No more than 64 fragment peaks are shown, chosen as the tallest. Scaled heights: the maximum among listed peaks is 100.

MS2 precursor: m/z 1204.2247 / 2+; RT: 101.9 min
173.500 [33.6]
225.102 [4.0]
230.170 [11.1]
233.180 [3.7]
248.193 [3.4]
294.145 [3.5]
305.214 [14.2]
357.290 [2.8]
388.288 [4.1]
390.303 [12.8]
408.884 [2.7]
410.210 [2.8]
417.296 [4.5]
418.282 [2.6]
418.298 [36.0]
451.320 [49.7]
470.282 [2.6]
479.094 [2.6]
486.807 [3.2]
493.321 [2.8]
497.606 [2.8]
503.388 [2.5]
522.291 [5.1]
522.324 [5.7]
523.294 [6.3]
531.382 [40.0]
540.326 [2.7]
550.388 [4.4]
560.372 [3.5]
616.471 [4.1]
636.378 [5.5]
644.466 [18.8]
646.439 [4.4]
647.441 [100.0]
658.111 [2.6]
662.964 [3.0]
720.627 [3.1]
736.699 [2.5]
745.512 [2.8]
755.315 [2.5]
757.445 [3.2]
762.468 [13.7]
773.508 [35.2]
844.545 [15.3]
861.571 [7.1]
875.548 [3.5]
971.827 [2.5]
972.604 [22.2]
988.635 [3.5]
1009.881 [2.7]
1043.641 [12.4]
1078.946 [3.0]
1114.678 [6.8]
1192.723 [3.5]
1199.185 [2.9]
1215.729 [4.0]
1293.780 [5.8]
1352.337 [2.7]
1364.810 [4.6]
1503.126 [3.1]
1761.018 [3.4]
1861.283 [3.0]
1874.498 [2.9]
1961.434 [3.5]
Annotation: [(305.214, "whole tag"), (390.303, "a1"), (418.298, "b1"), (451.320, "y1"), (503.388, "a2"), (531.382, "b2"), (550.388, "y2"), (616.471, "a3"), (644.466, "b3"), (647.441, "y3"), (745.512, "a4"), (762.468, "y4"), (773.508, "b4"), (844.545, "b5"), (875.548, "y5"), (972.604, "b6"), (988.635, "y6"), (1043.641, "b7"), (1114.678, "b8"), (1192.723, "y8"), (1215.729, "b9"), (1293.780, "y9"), (1364.810, "y10"), (1761.018, "b14")]
Proposed peptides: {"[TMTpro]-LLLEAQAATGFLLDPVK[TMTpro]": "99%"}
Formula: C100[13C]14H189N21[15N]4O30 | Mass error: -1.4 ppm | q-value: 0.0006 | Protein's organism: Rattus norvegicus | Observed mass: 2406.435 Da | Residues whose order the peaks leave open: G10-F11

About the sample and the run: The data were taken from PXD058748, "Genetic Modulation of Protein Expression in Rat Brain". Organism(s): Rattus norvegicus. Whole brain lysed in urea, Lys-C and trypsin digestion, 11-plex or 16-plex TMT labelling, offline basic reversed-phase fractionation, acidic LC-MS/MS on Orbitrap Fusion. The peptides come from proteins digested with trypsin. Measured on Orbitrap Fusion (HCD).